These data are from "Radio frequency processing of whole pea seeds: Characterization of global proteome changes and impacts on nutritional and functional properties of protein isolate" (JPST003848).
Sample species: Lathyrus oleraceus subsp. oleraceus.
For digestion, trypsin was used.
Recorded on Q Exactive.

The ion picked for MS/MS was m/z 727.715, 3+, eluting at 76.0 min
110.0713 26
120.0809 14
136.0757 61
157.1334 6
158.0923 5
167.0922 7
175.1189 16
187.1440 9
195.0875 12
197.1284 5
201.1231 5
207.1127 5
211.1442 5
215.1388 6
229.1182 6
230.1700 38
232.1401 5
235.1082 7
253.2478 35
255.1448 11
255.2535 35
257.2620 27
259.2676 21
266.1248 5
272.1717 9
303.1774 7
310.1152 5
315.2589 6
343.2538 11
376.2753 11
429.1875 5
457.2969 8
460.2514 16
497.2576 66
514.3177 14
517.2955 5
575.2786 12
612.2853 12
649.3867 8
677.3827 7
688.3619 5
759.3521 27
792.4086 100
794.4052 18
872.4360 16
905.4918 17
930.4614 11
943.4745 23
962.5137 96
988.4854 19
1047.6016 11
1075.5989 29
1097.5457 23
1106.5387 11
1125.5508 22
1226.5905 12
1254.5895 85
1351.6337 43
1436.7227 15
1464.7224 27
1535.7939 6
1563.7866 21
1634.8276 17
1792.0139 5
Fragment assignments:
- imm H, 110.0713
- imm F, 120.0809
- imm Y, 136.0757
- y1-NH3, 158.0923
- internal GH-CO, 167.0922
- y1, 175.1189
- internal GH, 195.0875
- internal DL-CO, 201.1231
- internal YA-CO, 207.1127
- internal DL, 229.1182
- cleaved tag, 230.1700
- y2, 232.1401
- internal YA, 235.1082
- internal GHA, 266.1248
- y3, 303.1774
- internal DGH, 310.1152
- a1, 315.2589
- b1, 343.2538
- b2, 457.2969
- y5, 497.2576
- b3, 514.3177
- y6, 612.2853
- a4, 649.3867
- b4, 677.3827
- y7, 759.3521
- b5, 792.4086
- y8, 872.4360
- b6, 905.4918
- y9, 943.4745
- b7, 962.5137
- a8, 1047.6016
- b8, 1075.5989
- y10, 1106.5387
Match: [TMT6plex]-LNGYDLGLYAIFDGHAGR (99%)
Modifications: a TMT 6/10/11-plex tag on the N-terminus
Molecular formula: C97[13C]4H150N25[15N]O28
Calculated mass: 2180.1217 Da
Explained intensity: 56%
Bonds covered: 16 of 17
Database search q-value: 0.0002
Protein: protein-serine/threonine phosphatase (KIW84_072364, A0A9D4ZU94)
Protein positions: 99-116
Protein's organism: Pisum sativum
Order not fixed by the main ion series: G14-H15